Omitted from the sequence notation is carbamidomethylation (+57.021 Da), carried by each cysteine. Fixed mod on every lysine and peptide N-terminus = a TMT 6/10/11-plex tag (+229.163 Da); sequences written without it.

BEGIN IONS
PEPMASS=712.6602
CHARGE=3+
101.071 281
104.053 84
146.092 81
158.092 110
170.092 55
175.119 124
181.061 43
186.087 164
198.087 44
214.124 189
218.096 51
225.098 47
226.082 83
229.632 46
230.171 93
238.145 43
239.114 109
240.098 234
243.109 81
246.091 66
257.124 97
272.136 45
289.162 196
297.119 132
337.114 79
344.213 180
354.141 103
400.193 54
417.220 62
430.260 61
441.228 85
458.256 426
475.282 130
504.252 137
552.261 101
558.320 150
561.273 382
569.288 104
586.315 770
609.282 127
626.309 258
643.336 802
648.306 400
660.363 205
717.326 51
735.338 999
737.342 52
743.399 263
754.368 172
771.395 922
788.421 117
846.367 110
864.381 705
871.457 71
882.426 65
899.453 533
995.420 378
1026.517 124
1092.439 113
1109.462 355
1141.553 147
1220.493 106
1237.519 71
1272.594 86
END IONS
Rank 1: NNQGQQQNMESSGSQGGR
Est. probability: 99%
Other contenders: n/a
Elemental formula: C78[13C]4H135N30[15N]O34S | Source protein: TATA-binding protein-associated factor 2N (TAF15, Q92804) | Residues: 84-101 | Taxon: Homo sapiens | Peptide ends: one end was not made by the enzyme | Order not fixed by the main ion series: none
Assignments:
101.071 → imm. Q
104.053 → imm. M
158.092 → y1-17
175.119 → y1
186.087 → internal QG
218.096 → internal NM-28
230.171 → intact tag
243.109 → internal NQ
246.091 → internal NM
257.124 → internal QQ
272.136 → y3-17
289.162 → y3
344.213 → b1
400.193 → y4-17
417.220 → y4
430.260 → a2
441.228 → b2-17
458.256 → b2
504.252 → y5
558.320 → a3
561.273 → y6
569.288 → b3-17
586.315 → b3
626.309 → b4-17
643.336 → b4
648.306 → y7
717.326 → y8-18
735.338 → y8
743.399 → a5
754.368 → b5-17
771.395 → b5
846.367 → y9-18
864.381 → y9
871.457 → a6
882.426 → b6-17
899.453 → b6
995.420 → y10
1092.439 → y11-17
1109.462 → y11
1141.553 → b8
1220.493 → y12-17
1237.519 → y12
1272.594 → b9

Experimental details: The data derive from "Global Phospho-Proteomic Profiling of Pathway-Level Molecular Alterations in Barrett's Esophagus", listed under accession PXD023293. The material is from Homo sapiens. Recorded for this sample: material: esophageal biopsy; multiplexed: Barrett's esophagus, paired adjacent normal and non-Barrett's control biopsies. Proteins were digested with trypsin. Mass spectrometer used: Q Exactive HF-X. The peak lists were processed by MaxQuant, which moves fragments of known charge to their 1+ m/z.